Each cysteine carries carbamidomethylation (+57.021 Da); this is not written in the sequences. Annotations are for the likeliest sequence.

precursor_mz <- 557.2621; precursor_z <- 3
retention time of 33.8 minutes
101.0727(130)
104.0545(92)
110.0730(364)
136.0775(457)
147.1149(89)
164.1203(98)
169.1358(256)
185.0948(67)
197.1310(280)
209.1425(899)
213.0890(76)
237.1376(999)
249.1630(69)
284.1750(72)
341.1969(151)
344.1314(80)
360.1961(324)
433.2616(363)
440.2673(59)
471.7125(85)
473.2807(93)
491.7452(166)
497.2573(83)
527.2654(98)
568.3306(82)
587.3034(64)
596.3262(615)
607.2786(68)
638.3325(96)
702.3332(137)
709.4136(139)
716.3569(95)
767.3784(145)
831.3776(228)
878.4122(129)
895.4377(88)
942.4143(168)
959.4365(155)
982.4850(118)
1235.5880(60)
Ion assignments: y8 = 982.4850; y8^2 = 491.7452; y9^2 +A = 527.2654; y10^2 +C = 607.2786; b2 +DP = 213.0890; b3 +M = 344.1314; a2 = 185.0948; imm(Q) = 101.0727; imm(M) = 104.0545; imm(H) = 110.0730
Sequence: DPMLCAPTENHQTR
Confidence in the match: highly likely, 90%
Lower-ranked matches: -
Modifications: only the fixed ones; Bond coverage: 5 of 13; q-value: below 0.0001; Protein: Beta-lactamase-related domain-containing protein (CKN69_01265, A0A7Z8D1U5); Protein's organism: Carnobacterium divergens
Another precursor seems to contribute: HVPVYIQEDM[Oxidation]VGHK (3+, m/z 556.62): y1 = 147.1149; b2 = 237.1376; y2 = 284.1750; y3 = 341.1969; b4 = 433.2616; y4 = 440.2673; y5 = 587.3034; b5 = 596.3262; y6 = 702.3332; b6 = 709.4136; y7 = 831.3776; y8 = 959.4365; y10 = 1235.5880

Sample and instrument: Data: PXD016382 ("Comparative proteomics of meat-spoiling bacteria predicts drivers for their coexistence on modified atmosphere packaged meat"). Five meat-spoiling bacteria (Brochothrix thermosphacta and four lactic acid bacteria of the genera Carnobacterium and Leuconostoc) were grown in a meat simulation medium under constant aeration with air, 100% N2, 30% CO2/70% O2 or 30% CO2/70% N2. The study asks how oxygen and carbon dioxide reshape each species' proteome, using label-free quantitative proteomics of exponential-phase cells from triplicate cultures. Sample conditions: material: bacterial cells; medium: meat simulation medium; time: exponential growth phase. The digesting enzyme was trypsin. Acquisition details: instrument Q Exactive HF-X, fragmentation HCD.